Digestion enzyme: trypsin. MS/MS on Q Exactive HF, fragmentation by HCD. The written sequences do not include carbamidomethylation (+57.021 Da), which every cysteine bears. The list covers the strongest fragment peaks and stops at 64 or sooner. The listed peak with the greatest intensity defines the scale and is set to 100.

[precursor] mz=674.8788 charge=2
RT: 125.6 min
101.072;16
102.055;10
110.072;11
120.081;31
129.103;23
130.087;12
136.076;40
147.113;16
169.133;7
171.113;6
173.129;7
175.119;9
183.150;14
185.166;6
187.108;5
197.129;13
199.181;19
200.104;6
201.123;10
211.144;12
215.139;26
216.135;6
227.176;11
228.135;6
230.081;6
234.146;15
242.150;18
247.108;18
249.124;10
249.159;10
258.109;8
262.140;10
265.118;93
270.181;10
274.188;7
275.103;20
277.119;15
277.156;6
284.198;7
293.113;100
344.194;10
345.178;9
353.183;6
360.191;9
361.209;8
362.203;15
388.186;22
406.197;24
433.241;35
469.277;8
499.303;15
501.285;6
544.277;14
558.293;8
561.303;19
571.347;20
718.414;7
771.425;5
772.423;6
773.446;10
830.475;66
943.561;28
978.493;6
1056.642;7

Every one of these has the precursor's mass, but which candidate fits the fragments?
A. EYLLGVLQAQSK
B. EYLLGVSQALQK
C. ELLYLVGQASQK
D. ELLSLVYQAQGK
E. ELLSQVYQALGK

Which one? A, EYLLGVLQAQSK. Number of matched b and y ions: 11 for A, 7 for B, 5 for C, 1 for D and 1 for E.

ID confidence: almost certain
Peaks accounted for:
- 101.072: immonium Q
- 102.055: a1
- 129.103: y1-H2O
- 130.087: y1-NH3
- 136.076: immonium Y
- 147.113: y1
- 171.113: int. LG
- 199.181: int. LL-CO
- 200.104: int. QA
- 216.135: y2-H2O
- 227.176: int. LL
- 234.146: y2
- 242.150: int. LQ
- 249.159: int. YL-CO
- 265.118: a2
- 270.181: int. LGV
- 275.103: b2-H2O
- 277.156: int. YL
- 284.198: int. LLG
- 293.113: b2
- 344.194: y3-H2O
- 345.178: y3-NH3
- 362.203: y3
- 388.186: b3-H2O
- 406.197: b3
- 433.241: y4
- 544.277: y5-NH3
- 558.293: b5-H2O
- 561.303: y5
- 773.446: y7
- 830.475: y8
- 943.561: y9
- 1056.642: y10